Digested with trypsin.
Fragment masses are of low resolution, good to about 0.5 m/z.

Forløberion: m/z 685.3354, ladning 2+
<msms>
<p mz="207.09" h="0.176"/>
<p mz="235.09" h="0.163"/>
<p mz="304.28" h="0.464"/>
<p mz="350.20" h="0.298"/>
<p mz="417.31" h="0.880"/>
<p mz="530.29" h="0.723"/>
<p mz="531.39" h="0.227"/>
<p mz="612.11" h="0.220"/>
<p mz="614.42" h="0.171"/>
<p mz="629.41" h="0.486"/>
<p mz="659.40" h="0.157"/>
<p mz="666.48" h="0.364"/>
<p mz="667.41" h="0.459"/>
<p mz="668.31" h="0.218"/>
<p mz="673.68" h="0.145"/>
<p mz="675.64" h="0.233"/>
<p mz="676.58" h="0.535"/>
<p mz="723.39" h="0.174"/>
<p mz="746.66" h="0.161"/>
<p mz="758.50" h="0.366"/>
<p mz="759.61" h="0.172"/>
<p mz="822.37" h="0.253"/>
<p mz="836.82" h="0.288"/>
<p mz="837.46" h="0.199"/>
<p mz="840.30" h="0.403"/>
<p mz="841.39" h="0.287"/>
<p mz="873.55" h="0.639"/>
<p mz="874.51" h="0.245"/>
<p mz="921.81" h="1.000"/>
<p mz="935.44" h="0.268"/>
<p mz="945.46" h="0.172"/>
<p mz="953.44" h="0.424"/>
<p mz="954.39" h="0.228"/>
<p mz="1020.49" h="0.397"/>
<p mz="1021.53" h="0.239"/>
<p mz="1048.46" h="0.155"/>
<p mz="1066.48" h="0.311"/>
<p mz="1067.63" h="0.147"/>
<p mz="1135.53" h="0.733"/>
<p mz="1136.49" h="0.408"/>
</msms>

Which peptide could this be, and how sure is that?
{"SFDFDEVLIER": "99%"}

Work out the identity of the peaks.
207.09 a2; 235.09 b2; 304.28 y2; 350.20 b3; 417.31 y3; 530.29 y4; 531.39 y4 M+1; 612.11 b5; 629.41 y5; 676.58 parent-H2O 2+; 758.50 y6; 759.61 y6 M+1; 822.37 b7-H2O; 840.30 b7; 873.55 y7; 874.51 y7 M+1; 935.44 b8-H2O; 953.44 b8; 954.39 b8 M+1; 1020.49 y8; 1021.53 y8 M+1; 1048.46 b9-H2O; 1066.48 b9; 1067.63 b9 M+1; 1135.53 y9; 1136.49 y9 M+1

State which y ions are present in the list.
y2, y3, y4, y5, y6, y7, y8 and y9.

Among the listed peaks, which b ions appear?
b2, b3, b5, b7, b8 and b9.

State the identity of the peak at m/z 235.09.
The peak at m/z 235.09 comes from b2, that is, the first 2 residues (SF), charge 1+.

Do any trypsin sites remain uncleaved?
None were missed.